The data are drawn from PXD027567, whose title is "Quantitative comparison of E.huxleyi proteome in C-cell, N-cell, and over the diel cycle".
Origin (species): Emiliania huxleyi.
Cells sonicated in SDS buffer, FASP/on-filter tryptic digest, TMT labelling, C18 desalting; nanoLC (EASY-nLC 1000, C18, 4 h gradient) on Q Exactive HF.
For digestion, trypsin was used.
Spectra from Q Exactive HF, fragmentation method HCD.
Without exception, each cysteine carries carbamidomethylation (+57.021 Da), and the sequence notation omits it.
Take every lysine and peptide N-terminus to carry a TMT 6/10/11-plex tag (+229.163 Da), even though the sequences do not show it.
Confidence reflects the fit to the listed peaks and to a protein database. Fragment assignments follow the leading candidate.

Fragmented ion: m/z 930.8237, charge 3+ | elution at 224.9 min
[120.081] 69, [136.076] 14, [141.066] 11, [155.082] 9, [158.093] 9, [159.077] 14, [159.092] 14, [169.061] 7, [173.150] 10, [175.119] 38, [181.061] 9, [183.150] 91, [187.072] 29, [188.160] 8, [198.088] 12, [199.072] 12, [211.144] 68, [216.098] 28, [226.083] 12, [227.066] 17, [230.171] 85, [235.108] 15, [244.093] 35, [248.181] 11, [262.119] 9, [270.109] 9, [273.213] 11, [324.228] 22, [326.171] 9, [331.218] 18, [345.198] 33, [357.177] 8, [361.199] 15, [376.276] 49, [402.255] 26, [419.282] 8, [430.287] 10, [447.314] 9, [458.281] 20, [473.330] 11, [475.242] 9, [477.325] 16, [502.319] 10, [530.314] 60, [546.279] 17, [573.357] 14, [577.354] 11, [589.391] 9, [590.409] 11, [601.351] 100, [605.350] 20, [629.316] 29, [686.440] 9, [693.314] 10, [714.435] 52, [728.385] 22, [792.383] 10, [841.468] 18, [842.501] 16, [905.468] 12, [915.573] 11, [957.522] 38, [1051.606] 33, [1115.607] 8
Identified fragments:
ion	m/z
y1+	175.119
y2+	361.199
y3+	475.242
y4+	546.279
y5+	693.314
y6+	792.383
y7+	905.468
y9+	1115.607
b1+	331.218
b2+	402.255
b3+	530.314
b4+	601.351
b5+	714.435
b6+	842.501
b7+	957.522
y1-NH3+	158.093
y5-CH4SO+	629.316
y6-CH4SO+	728.385
y7-CH4SO+	841.468
y9-CH4SO+	1051.606
a3+	502.319
a4+	573.357
a5+	686.440
int. GEG-H2O	226.083
int. GEG	244.093
int. LPL	324.228
int. IQD	357.177
immonium F	120.081
immonium W	159.092
intact tag	230.171
Potential peptides:
1. TAQAIQDFNTGEGLPLLVM(ox)ANWR - almost certain
Modifications: oxidation on M19
Formula: C121[13C]4H197N32[15N]O37S
Intensity explained: 57%
Bond coverage: 15 of 22
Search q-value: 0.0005
Measured neutral mass: 2789.449 Da
Order not fixed by the main ion series: F8-L14, P15-L16